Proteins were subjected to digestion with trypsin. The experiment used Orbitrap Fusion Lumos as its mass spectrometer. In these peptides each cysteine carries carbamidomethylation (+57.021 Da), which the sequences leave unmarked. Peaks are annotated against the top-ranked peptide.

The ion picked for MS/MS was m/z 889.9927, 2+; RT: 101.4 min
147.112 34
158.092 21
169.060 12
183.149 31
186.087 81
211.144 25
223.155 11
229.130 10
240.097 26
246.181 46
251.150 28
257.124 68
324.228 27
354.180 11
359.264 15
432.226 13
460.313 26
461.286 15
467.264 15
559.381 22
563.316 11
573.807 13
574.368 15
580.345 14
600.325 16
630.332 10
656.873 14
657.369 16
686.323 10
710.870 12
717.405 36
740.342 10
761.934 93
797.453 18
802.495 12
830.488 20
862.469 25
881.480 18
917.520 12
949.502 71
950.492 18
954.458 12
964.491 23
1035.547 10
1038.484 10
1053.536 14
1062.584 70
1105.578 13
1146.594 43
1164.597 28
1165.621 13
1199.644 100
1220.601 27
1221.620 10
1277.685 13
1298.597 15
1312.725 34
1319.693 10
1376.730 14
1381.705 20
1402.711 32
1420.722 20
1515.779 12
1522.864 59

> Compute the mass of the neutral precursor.
The expression (m/z − 1.00728) × 2 evaluates to 1777.971 Da.

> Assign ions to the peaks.
147.112 (y1) | 158.092 (a2) | 169.060 (b2-NH3) | 183.149 (internal PI-CO) | 186.087 (b2) | 211.144 (internal PI) | 223.155 (internal LH-CO) | 229.130 (a3) | 240.097 (b3-NH3) | 246.181 (y2) | 251.150 (internal LH) | 257.124 (b3) | 324.228 (internal PIL) | 354.180 (b4) | 359.264 (y3) | 460.313 (y4) | 461.286 (internal PILH) | 467.264 (b5) | 559.381 (y5) | 563.316 (b6-NH3) | 574.368 (internal PILHL) | 580.345 (b6) | 600.325 (y11++) | 656.873 (y12++) | 657.369 (y12++ 13C) | 710.870 (b14++) | 717.405 (b7) | 761.934 (y14++) | 797.453 (y15++) | 802.495 (a8) | 830.488 (b8) | 862.469 (y8) | 881.480 (precursor-NH3++) | 917.520 (b9) | 949.502 (y9) | 1062.584 (y10) | 1105.578 (b11) | 1199.644 (y11) | 1220.601 (b12) | 1312.725 (y12) | 1402.711 (b14-H2O) | 1420.722 (b14) | 1522.864 (y14)

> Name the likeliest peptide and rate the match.
NAAPILHLSGMDVTIVK
Estimated probability: 99%

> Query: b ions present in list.
b2, b3, b4, b5, b6, b7, b8, b9, b11, b12 and b14.

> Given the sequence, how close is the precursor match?
A theoretical m/z of 889.9953 puts the error at -2.9 ppm.